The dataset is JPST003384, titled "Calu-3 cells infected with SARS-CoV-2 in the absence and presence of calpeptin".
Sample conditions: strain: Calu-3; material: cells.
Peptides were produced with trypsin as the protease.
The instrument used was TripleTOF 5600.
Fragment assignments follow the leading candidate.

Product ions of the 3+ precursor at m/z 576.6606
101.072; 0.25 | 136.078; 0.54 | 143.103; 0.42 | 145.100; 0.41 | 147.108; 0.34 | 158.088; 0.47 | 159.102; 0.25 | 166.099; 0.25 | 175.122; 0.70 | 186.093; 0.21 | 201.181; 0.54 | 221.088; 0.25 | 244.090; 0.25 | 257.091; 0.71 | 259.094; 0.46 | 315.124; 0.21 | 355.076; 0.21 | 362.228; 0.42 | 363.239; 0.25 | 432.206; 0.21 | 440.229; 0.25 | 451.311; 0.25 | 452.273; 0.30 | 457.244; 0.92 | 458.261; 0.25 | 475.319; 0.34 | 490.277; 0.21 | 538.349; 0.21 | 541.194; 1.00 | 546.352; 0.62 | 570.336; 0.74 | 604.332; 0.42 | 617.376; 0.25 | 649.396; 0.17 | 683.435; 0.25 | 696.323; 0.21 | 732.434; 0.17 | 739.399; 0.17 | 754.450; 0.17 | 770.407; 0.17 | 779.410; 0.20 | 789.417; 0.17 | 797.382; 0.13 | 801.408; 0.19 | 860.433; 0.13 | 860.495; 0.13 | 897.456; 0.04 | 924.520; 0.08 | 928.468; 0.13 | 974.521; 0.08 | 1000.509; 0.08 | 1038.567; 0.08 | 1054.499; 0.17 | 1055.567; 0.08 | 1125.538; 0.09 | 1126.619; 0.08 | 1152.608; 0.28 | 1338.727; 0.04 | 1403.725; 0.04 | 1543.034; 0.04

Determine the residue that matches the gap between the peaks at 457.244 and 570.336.
Taking the difference yields 113.092, in agreement with leucine or isoleucine (L/I), residue mass 113.084.

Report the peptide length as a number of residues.
Residues: 15.

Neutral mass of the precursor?
The neutral mass is 1726.960 Da, from (m/z − 1.00728) × 3.

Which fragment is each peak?
  175.12 y1 +R
  457.24 y4 +PAN
  570.34 y5 +L
  754.45 y7 +AL
  362.23 b1 +(itraq8)-G
  475.32 b2 +I
  546.35 b3 +A
  732.43 b5 +AD
  974.52 b8 +GAN
  440.23 y4-NH3
  490.28 y10-NH3 2+

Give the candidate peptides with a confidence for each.
* (itraq8)-GIAADGANALLPANR: confident

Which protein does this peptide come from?
RNA polymerase II-associated protein 3 (RPAP3, Q9H6T3), residues 308 to 322.

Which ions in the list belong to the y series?
y1, y4, y5 and y7.

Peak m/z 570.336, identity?
m/z 570.336: y5, the last 5 residues (LPANR), charge 1+.